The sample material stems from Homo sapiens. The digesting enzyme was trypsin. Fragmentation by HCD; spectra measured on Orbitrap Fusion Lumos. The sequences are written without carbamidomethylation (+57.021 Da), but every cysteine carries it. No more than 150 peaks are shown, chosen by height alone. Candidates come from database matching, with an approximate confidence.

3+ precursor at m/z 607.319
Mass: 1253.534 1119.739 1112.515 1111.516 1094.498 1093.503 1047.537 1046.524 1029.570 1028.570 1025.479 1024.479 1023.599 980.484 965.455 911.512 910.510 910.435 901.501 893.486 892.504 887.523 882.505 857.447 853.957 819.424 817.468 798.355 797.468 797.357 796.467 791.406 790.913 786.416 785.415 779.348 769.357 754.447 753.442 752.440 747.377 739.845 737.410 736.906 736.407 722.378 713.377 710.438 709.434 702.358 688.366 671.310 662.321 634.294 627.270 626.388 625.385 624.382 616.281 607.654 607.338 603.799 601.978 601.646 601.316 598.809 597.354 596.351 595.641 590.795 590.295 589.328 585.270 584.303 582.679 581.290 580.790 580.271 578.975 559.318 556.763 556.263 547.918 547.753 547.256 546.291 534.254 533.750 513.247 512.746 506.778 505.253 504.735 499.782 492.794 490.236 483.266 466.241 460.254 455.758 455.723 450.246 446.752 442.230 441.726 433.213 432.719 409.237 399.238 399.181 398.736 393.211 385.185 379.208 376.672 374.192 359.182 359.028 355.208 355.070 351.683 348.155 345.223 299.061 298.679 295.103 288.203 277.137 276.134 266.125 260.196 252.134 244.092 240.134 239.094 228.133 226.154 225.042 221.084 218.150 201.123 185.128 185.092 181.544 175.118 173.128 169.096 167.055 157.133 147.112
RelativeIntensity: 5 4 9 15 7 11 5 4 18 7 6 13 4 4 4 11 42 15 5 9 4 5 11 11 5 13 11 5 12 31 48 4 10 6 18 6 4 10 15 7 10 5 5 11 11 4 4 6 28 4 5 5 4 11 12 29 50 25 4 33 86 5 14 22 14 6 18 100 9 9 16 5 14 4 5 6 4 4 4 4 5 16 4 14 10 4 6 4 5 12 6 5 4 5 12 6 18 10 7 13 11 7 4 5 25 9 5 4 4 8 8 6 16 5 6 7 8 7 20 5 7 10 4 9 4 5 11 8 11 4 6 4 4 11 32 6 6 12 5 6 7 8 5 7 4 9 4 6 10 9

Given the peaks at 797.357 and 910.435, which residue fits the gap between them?
Gap of 113.078 observed, consistent with residue mass 113.084 for leucine or isoleucine (L/I).

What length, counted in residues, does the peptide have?
15 amino acid residues.

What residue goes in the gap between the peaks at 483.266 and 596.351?
gap=113.085; residue=leucine or isoleucine (L/I); residue mass=113.084

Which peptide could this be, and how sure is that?
1. (pyro)-QKHQEYLNSILQHAK	99%

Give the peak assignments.
596.351 → y5
796.467 → y7
910.510 → y8
797.357 → b6
709.434 → y6
601.646 → precursor-NH3+++
355.208 → y3
597.354 → y5 isotope
483.266 → y4
556.263 → b9++
1111.516 → b9
910.435 → b7
601.978 → precursor-NH3+++ isotope
547.753 → b9-NH3++
601.316 → precursor-H2O+++
455.758 → y8++
1024.479 → b8
797.468 → y7 isotope
512.746 → b8++
634.294 → b5
1093.503 → b9-H2O
911.512 → y8 isotope
455.723 → b7++
240.134 → b2
466.241 → y4-NH3
547.256 → b9-H2O++
790.913 → y13++
893.486 → y8-NH3
1112.515 → b9 isotope
147.112 → y1
399.181 → b6++
359.182 → b3-H2O
398.736 → y7++
1094.498 → b9-H2O isotope
450.246 → internal LQHA
201.123 → y2-NH3
710.438 → y6 isotope
218.150 → y2
534.254 → internal QEYL
779.348 → b6-H2O
228.133 → internal LN
1025.479 → b8 isotope
379.208 → internal LQH
556.763 → b9++ isotope
603.799 → b10-H2O++
798.355 → b6 isotope
513.247 → b8++ isotope
505.253 → b4
713.377 → y12-H2O++
298.679 → y5++
722.378 → y12++
1023.599 → y9
892.504 → y8-H2O
616.281 → b5-H2O
266.125 → internal HQ
446.752 → y8-H2O++
769.357 → a6
399.238 → y7++ isotope

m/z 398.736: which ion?
The peak at m/z 398.736 is assigned to y7++, which represents the last 7 residues (SILQHAK), charge 2+.